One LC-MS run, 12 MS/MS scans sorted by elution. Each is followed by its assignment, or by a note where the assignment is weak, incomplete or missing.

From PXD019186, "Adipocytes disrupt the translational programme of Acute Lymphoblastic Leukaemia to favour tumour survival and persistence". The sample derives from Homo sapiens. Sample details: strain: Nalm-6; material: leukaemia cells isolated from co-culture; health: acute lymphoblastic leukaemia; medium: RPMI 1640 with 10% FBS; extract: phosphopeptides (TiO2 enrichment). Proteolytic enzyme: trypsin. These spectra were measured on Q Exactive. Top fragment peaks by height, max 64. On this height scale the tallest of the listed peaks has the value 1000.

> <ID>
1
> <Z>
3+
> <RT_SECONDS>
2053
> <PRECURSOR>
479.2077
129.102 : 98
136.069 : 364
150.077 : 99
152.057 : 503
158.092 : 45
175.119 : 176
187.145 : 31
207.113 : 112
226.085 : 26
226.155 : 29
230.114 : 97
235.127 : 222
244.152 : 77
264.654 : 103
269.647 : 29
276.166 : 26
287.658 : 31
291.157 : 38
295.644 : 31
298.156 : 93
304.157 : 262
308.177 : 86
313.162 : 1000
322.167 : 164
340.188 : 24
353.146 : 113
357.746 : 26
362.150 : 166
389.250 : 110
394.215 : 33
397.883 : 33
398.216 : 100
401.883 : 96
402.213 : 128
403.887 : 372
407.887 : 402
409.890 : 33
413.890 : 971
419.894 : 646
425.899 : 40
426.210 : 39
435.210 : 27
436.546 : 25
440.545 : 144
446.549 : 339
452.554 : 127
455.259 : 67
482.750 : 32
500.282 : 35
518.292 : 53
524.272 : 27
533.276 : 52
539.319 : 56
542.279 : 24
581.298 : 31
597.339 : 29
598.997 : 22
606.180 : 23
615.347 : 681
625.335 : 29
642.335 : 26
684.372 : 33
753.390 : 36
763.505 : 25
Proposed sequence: RS(+79.97)SRSS(+79.97)PELTR
Reliability: very low
Close rivals: RSS(+79.97)RSS(+79.97)PELTR, very low; RSSRS(+79.97)S(+79.97)PELTR, very low
Assignments (first sequence): y1-17 at 158.09 | y1 at 175.12 | y2 at 276.17 | y5^2 at 308.18 | b3-98 at 313.16 | int. PEL at 340.19 | b6-98^2 at 362.15 | y3 at 389.25 | precursor-98^3 at 446.55 | y4-18 at 500.28 | y4 at 518.29 | y5-18 at 597.34 | y5 at 615.35 | y6-98 at 684.37

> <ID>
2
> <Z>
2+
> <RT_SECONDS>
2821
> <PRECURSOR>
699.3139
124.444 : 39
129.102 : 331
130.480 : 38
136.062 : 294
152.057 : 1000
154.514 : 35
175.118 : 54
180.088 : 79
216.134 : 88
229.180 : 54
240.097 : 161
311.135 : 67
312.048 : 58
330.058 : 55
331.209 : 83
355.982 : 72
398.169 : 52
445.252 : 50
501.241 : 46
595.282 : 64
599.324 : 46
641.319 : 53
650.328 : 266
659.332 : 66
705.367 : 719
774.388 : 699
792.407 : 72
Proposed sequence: (-17.03)-QQASKS(+79.97)PYNGVR
Reliability: high
Precursor mass error: -0.3 ppm
Order not fixed by the main ion series: Q1-Q2, K5-S6, P7-Y8, G10-V11
Assignments: y1 at 175.12 | int. SK at 216.13 | b2 at 240.10 | b3 at 311.14 | y3 at 331.21 | b4 at 398.17 | y4 at 445.25 | b6-98 at 595.28 | precursor-98^2 at 650.33 | y6 at 705.37 | y7-98 at 774.39

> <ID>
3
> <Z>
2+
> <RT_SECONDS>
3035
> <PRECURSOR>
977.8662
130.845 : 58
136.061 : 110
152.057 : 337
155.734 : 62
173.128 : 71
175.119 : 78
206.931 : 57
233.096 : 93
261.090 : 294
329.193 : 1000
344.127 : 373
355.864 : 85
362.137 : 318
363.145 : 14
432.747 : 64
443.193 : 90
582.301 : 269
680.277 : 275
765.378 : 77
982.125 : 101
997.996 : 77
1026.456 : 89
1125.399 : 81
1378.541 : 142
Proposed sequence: METVSNAS(+79.97)SSSNPSS(+79.97)PGR
Reliability: very low
Close rivals: METVS(+79.97)NASSSSNPSS(+79.97)PGR, very low; METVSNASS(+79.97)SSNPSS(+79.97)PGR, very low; METVSNASSS(+79.97)SNPSS(+79.97)PGR, very low
Assignments (first sequence): y1 at 175.12 | a2 at 233.10 | b2 at 261.09 | y3 at 329.19 | b3-18 at 344.13 | b3 at 362.14 | b4-18 at 443.19 | y6-98 at 582.30 | y6 at 680.28

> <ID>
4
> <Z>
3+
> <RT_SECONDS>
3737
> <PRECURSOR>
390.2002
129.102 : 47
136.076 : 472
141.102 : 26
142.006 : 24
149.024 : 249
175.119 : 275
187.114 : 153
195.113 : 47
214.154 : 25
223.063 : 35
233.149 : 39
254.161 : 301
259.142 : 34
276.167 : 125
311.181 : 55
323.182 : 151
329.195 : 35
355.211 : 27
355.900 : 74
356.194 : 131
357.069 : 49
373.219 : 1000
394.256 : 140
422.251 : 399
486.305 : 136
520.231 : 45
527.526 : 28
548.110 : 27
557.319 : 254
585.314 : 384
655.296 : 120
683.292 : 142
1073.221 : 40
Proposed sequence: RPS(+79.97)VYLPTR
Reliability: very high
Precursor mass error: -1.2 ppm
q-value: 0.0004
Order not fixed by the main ion series: R1-P2, S3-V4
Assignments: Y immonium at 136.08 | y1 at 175.12 | y3^2 at 187.11 | b2 at 254.16 | y2-17 at 259.14 | y2 at 276.17 | b3-98 at 323.18 | y3-18 at 355.21 | y3-17 at 356.19 | y3 at 373.22 | b4-98 at 422.25 | y4 at 486.31 | b4 at 520.23 | b5-98 at 585.31 | a5 at 655.30 | b5 at 683.29

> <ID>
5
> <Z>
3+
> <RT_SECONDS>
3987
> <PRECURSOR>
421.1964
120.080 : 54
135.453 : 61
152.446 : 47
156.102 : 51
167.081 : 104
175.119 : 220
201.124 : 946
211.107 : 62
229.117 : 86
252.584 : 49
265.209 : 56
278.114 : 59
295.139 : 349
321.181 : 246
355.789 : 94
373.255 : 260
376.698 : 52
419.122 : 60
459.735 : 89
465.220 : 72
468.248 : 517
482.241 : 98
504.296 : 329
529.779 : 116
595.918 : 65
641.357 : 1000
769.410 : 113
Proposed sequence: DLS(+79.97)PQHMVVR
Reliability: very high
Precursor mass error: -1.0 ppm
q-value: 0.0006
Order not fixed by the main ion series: D1-L2, S3-P4
Assignments: y1 at 175.12 | a2 at 201.12 | b2-18 at 211.11 | b2 at 229.12 | y5^2 at 321.18 | y3 at 373.26 | y6-17^2 at 376.70 | y8-98^2 at 468.25 | y4 at 504.30 | y5 at 641.36 | y6 at 769.41

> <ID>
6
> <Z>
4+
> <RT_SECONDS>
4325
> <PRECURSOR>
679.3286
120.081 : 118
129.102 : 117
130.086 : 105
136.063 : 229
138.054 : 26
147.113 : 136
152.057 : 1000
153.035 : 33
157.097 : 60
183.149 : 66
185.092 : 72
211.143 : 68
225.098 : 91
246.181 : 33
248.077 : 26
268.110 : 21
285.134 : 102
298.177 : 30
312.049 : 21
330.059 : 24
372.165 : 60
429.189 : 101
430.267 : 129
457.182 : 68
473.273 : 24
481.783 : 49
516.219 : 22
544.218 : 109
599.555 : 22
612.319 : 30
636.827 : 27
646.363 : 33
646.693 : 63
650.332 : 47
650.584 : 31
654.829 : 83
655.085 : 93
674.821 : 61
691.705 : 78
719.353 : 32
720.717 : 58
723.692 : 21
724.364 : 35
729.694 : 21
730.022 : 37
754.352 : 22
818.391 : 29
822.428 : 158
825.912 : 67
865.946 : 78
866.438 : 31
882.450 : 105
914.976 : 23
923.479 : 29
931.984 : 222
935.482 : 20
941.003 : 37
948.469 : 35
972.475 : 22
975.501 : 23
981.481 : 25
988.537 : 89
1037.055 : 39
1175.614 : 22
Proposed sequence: GDFHSPIVLGRPPNTEDRES(+79.97)PSVK
Reliability: moderate
Close rivals: GDFHSPIVLGRPPNT(+79.97)EDRESPSVK, very low
Assignments (first sequence): F immonium at 120.08 | y1-18 at 129.10 | y1-17 at 130.09 | y1 at 147.11 | y2 at 246.18 | int. SPI at 298.18 | int. FHS at 372.17 | a4 at 429.19 | y4 at 430.27 | b4 at 457.18 | a5 at 516.22 | b5 at 544.22 | precursor-98^4 at 654.83 | precursor-98^4 13C at 655.09 | precursor-18^4 at 674.82 | y13-98^2 at 719.35 | y19^3 at 724.36 | b7 at 754.35 | y15-98^2 at 825.91 | y16-98^2 at 882.45 | y17-98^2 at 931.98 | y17-17^2 at 972.48 | y18-98^2 at 988.54 | y19-98^2 at 1037.06

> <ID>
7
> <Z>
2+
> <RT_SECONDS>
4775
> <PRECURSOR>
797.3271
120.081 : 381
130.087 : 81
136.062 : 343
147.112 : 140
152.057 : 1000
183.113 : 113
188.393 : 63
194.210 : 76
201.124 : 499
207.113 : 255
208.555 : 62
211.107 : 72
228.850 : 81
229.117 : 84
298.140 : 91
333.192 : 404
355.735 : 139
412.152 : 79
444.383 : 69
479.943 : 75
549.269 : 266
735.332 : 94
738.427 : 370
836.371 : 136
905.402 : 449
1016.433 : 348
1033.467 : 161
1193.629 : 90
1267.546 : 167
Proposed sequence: EVSFQS(+79.97)TGESEWK
Reliability: high
Precursor mass error: +0.0 ppm
Order not fixed by the main ion series: E1-V2, S3-S6, G8-E9, S10-E11
Assignments: F immonium at 120.08 | y1-17 at 130.09 | y1 at 147.11 | a2 at 201.12 | b2-18 at 211.11 | b2 at 229.12 | b3-18 at 298.14 | y2 at 333.19 | y4 at 549.27 | y6 at 735.33 | y7 at 836.37 | y8-98 at 905.40 | y9-98 at 1033.47 | y11-98 at 1267.55

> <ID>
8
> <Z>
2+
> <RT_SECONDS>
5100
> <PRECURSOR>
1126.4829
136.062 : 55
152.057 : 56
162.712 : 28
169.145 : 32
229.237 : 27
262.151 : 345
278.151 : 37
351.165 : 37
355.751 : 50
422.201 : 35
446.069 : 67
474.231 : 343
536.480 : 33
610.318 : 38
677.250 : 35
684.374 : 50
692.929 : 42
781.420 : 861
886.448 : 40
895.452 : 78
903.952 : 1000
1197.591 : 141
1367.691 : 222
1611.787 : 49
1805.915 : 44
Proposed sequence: S(+79.97)PT(+79.97)PPSSAGLGSNSAPPIPDSR
Reliability: high
Precursor mass error: -2.1 ppm
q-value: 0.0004
Order not fixed by the main ion series: S1-T3, P4-A8, G9-L10, G11-A15, P17-I18, P19-D20, S21-R22
Assignments: y2 at 262.15 | b3 at 446.07 | y4 at 474.23 | y6 at 684.37 | y7 at 781.42 | y19^2 at 903.95 | y12 at 1197.59 | y14 at 1367.69

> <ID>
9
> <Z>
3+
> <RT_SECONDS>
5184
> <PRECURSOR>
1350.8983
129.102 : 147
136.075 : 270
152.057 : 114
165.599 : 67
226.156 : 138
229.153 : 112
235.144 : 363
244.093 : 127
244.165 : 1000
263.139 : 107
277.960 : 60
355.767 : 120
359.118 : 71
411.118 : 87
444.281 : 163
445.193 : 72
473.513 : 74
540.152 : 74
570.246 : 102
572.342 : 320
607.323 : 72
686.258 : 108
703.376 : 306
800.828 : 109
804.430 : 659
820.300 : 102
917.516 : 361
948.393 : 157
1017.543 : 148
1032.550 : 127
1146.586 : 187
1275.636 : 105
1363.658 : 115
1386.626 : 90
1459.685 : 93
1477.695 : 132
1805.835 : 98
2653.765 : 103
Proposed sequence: YVES(+79.97)DDEKPLDDETVNEDASNENSENDITMQSLPK
Reliability: moderate
Assignments: y1-18 at 129.10 | Y immonium at 136.08 | y2-18 at 226.16 | a2 at 235.14 | int. NE at 244.09 | y2 at 244.17 | b2 at 263.14 | int. NED at 359.12 | y4 at 444.28 | int. DETV at 445.19 | y5 at 572.34 | y6 at 703.38 | y7 at 804.43 | b7-98 at 820.30 | y8 at 917.52 | b8-98 at 948.39 | y9 at 1032.55 | y10 at 1146.59 | y11 at 1275.64 | y13-17 at 1459.69

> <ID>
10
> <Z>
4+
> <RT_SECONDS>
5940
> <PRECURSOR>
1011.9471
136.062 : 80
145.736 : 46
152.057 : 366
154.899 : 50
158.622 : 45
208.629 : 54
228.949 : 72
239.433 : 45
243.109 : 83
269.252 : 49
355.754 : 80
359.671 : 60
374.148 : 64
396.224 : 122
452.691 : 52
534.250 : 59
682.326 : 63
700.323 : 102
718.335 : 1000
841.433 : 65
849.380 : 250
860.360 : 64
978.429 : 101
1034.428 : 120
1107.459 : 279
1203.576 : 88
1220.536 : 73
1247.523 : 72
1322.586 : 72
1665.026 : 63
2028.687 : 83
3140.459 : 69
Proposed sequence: NQMGDSNISSPGLQPS(+79.97)TQLSNLGSTETLEEMPSGSQDK
Reliability: very low
Close rivals: NQMGDSNISSPGLQPSTQLS(+79.97)NLGSTETLEEMPSGSQDK, very low; NQMGDSNISS(+79.97)PGLQPSTQLSNLGSTETLEEMPSGSQDK, very low; NQMGDSNISSPGLQPSTQLSNLGS(+79.97)TETLEEMPSGSQDK, very low
Assignments (first sequence): b2 at 243.11 | y7^2 at 359.67 | b3 at 374.15 | int. PGLQ at 396.22 | y5 at 534.25 | y7-18 at 700.32 | y7 at 718.34 | y8 at 849.38 | b8 at 860.36 | y9 at 978.43 | b10 at 1034.43 | y10 at 1107.46 | y11 at 1220.54

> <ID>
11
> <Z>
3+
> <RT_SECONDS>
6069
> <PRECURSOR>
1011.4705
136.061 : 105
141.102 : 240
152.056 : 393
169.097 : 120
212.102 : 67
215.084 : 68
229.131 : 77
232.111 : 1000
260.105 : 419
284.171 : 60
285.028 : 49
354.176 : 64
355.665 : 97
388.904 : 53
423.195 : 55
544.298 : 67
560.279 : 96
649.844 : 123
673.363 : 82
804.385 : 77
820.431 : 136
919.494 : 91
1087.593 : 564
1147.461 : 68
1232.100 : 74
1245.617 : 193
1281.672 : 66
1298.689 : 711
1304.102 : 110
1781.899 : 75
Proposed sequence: C(+57.02)VPAPGAGASGGTS(+79.97)PSATQPNPAVFIFEHK
Reliability: low
Close rivals: C(+57.02)VPAPGAGASGGTSPS(+79.97)ATQPNPAVFIFEHK, very low; C(+57.02)VPAPGAGAS(+79.97)GGTSPSATQPNPAVFIFEHK, very low; C(+57.02)VPAPGAGASGGT(+79.97)SPSATQPNPAVFIFEHK, very low
Assignments (first sequence): int. PA-28 at 141.10 | int. PA at 169.10 | int. PN at 212.10 | a2 at 232.11 | b2 at 260.11 | y2 at 284.17 | int. PGAGA at 354.18 | y9^2 at 544.30 | y4 at 560.28 | y11^2 at 649.84 | y5 at 673.36 | y6 at 820.43 | y7 at 919.49 | y9 at 1087.59 | y11 at 1298.69

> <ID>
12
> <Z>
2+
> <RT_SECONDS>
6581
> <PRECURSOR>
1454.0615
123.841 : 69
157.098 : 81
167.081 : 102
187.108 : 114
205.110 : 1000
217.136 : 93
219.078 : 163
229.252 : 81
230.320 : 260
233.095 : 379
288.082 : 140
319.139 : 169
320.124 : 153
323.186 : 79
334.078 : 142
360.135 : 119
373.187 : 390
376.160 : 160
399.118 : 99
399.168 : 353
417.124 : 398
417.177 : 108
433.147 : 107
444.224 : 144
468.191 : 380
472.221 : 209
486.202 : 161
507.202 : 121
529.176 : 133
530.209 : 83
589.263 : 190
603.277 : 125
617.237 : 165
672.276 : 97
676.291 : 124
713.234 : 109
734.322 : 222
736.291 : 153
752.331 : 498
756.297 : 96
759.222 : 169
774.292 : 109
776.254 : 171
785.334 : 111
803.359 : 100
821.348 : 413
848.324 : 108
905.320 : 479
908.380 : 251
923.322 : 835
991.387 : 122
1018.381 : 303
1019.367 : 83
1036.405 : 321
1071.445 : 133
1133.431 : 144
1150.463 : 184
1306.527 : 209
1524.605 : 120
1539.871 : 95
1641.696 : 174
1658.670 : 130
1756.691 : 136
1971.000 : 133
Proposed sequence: DDGEMGGNFLNPFQSESYS(+79.97)PSMTMSV
Reliability: high
Precursor mass error: -1.3 ppm
Order not fixed by the main ion series: D1-G3, M5-N8, N11-S19, P20-V26
Assignments: y2-18 at 187.11 | b3 at 288.08 | int. GNF at 319.14 | int. MGGN at 360.14 | int. PFQ at 373.19 | int. GGNF at 376.16 | b4-18 at 399.12 | b4 at 417.12 | int. PSMT at 417.18 | int. PFQSE at 589.26 | int. PFQSES at 676.29 | y7-18 at 734.32 | y7 at 752.33 | b8-17 at 759.22 | b8 at 776.25 | y8-98 at 821.35 | b9 at 923.32 | b10-17 at 1019.37 | b10 at 1036.41 | y10-98 at 1071.45 | b11-17 at 1133.43